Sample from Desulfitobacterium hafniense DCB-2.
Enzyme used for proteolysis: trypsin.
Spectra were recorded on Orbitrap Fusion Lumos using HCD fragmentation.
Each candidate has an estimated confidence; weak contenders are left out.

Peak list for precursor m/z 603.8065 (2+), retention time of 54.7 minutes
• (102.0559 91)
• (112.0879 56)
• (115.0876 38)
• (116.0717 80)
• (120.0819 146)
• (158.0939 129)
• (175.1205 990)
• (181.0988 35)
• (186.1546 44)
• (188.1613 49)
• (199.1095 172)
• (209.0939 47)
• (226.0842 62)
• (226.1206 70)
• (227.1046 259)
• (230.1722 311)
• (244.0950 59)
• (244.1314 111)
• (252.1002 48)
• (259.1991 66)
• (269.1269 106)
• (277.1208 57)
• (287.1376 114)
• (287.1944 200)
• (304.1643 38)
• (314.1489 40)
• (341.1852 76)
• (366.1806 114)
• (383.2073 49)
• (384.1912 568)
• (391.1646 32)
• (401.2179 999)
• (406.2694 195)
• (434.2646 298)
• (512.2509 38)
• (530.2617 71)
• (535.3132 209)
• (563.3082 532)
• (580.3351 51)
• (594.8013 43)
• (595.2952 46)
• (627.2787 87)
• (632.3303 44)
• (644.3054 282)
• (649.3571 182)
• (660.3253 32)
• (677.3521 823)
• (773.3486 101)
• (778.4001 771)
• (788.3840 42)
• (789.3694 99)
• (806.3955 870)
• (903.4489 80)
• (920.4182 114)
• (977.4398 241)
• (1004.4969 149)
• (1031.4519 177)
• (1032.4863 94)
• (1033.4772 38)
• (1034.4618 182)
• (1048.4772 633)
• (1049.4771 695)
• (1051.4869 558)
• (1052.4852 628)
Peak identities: {"175.12": "y1 +R", "304.16": "y2 +Q[+0.9840]", "401.22": "y3 +P", "530.26": "y4 +E", "644.31": "y5 +N", "773.35": "y6 +E", "920.42": "y7 +F", "287.19": "b1 +[+229.1629]-G", "434.26": "b2 +F", "563.31": "b3 +E", "677.35": "b4 +N", "806.40": "b5 +E", "903.45": "b6 +P", "1032.49": "b7 +Q[+0.9840]", "158.09": "y1-NH3", "287.14": "y2-NH3", "383.21": "y3-H2O", "384.19": "y3-NH3", "512.25": "y4-H2O", "627.28": "y5-NH3", "660.33": "b4-NH3", "788.38": "b5-H2O", "789.37": "b5-NH3", "259.20": "a1", "406.27": "a2", "535.31": "a3", "649.36": "a4", "778.40": "a5", "1004.50": "a7", "594.80": "precursor-H2O++", "595.30": "precursor-NH3++", "199.11": "int. EP-CO", "209.09": "int. EP-H2O", "226.08": "int. EN-H2O", "227.10": "int. EP", "244.10": "int. EN", "277.12": "int. FE", "391.16": "int. FEN", "102.06": "immonium E", "112.09": "immonium R-NH3", "120.08": "immonium F", "230.17": "tag ion"}
Assignment: [+229.1629]-GFENEPQ[+0.9840]R (99%)
Calculated mass: 1205.5880 Da
Share of listed intensity explained: 70%
Bond coverage: 7 of 7
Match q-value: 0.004
Species: Desulfitobacterium hafniense
Order taken from the database: none